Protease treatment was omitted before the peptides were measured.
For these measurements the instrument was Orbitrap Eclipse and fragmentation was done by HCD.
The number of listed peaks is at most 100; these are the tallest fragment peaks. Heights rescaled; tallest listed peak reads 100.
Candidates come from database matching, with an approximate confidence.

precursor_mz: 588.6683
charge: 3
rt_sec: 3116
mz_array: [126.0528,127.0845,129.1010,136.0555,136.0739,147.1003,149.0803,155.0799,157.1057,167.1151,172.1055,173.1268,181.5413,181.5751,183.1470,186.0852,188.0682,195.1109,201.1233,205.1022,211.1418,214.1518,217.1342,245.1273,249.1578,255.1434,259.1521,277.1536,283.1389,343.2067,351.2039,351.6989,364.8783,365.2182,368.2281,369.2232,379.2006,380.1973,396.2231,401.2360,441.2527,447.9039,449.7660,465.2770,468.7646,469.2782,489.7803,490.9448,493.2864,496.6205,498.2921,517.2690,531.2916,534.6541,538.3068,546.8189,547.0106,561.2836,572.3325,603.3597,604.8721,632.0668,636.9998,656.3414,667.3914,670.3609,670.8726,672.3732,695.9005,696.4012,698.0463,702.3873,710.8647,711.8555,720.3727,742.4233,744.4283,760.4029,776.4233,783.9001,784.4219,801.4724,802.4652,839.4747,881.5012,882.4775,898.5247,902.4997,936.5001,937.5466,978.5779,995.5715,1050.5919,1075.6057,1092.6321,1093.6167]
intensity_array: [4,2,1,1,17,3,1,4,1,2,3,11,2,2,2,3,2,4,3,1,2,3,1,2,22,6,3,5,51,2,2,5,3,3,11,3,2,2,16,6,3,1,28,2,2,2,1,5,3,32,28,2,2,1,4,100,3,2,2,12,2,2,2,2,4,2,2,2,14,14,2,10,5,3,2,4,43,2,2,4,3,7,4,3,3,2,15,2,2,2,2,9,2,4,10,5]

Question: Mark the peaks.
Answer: 801.4724 (y6) | 401.2360 (y6^2+) | 898.5247 (y7) | 449.7660 (y7^2+) | 995.5715 (y8) | 498.2921 (y8^2+) | 1092.6321 (y9) | 546.8189 (y9^2+) | 603.3597 (y10^2+) | 667.3914 (y11^2+) | 695.9005 (y12^2+) | 744.4283 (y13^2+) | 496.6205 (y13^3+) | 277.1536 (b2) | 672.3732 (b6) | 255.1434 (y2-NH3) | 881.5012 (y7-NH3) | 441.2527 (y7-NH3^2+) | 489.7803 (y8-NH3^2+) | 1075.6057 (y9-NH3) | 538.3068 (y9-NH3^2+) | 249.1578 (a2) | 155.0799 (int(PG)) | 183.1470 (int(LP-CO)) | 186.0852 (int(GQ)) | 195.1109 (int(PP)) | 211.1418 (int(LP)) | 283.1389 (int(PGQ)) | 396.2231 (int(LPGQ)) | 136.0739 (imm. Y) | 696.4012 (y12^2+ isotope)

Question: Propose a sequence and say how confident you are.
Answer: YLPGQLPPPPLYRPR [0.99]